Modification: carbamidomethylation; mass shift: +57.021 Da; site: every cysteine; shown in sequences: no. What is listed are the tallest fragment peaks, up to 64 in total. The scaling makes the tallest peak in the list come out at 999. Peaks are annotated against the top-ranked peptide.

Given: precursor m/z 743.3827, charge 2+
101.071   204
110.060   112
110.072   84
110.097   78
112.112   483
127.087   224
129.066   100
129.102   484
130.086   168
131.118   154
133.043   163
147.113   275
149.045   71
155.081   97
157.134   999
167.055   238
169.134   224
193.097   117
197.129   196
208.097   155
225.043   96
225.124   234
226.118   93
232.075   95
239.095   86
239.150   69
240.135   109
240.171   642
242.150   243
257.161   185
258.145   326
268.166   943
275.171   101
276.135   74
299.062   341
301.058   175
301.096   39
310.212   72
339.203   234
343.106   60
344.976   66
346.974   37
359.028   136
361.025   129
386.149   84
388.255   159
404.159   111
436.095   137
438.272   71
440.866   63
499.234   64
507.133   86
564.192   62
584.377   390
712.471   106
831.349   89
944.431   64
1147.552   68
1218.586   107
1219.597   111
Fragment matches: {"b2": 268.17, "a2": 240.17, "y1-H2O": 129.10, "a1": 112.11, "y5": 584.38, "y2-NH3": 258.15, "y1": 147.11, "b3": 339.20, "immonium Q": 101.07, "y2-H2O": 257.16, "y1-NH3": 130.09, "immonium C(cam)": 133.04, "y3": 388.26, "int CCD": 436.10, "int CDK": 404.16, "y10 isotope": 1219.60, "y10": 1218.59, "y6": 712.47, "y2": 275.17, "int ACCD": 507.13, "int PVL": 310.21, "int PVLQ": 438.27, "y9": 1147.55, "b4": 499.23, "int CCDK": 564.19}
Candidate peptides: {"(+26)-LQACCDKPVLQK": 0.90}
Modified residues: an acetaldehyde adduct on the N-terminus | Monoisotopic mass: 1484.7480 Da | Precursor mass error: +1.9 ppm | Protein match: Albumin (Alb, P02770) | Location: 299-310 | Measured neutral mass: 1484.751 Da | Stretches of unproven order: L1-Q2, C5-D6, P8-V9

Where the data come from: Sample species: Rattus norvegicus. Recorded for this sample: method: nanoLC-MS/MS, data-dependent acquisition, label-free. The peptides come from proteins digested with trypsin.